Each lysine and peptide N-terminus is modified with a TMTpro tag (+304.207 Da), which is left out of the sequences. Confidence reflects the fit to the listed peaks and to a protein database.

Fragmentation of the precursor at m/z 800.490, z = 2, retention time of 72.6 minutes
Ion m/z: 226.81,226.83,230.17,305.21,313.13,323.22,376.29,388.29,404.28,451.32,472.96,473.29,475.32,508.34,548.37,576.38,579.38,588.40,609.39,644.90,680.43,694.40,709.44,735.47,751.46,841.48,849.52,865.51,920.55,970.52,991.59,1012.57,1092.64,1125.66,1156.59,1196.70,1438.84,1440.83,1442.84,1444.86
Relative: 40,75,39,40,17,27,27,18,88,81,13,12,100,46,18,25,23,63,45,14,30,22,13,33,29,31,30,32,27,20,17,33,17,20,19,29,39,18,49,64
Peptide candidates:
1. VAIFNAATGK (99%)
Modifications: only the fixed ones
Bond coverage: 9 of 9
Observed mass: 1598.965 Da
Peptide ends: one end was not made by the enzyme
Peak labels: [(305.21, "tag ion"), (376.29, "a1"), (404.28, "b1"), (451.32, "y1"), (475.32, "b2"), (508.34, "y2"), (588.40, "b3"), (609.39, "y3"), (680.43, "y4"), (735.47, "b4"), (751.46, "y5"), (849.52, "b5"), (865.51, "y6"), (920.55, "b6"), (991.59, "b7"), (1012.57, "y7"), (1092.64, "b8"), (1125.66, "y8"), (1196.70, "y9")]

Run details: Digestion of the proteins employed trypsin. Recorded on Orbitrap Fusion Lumos.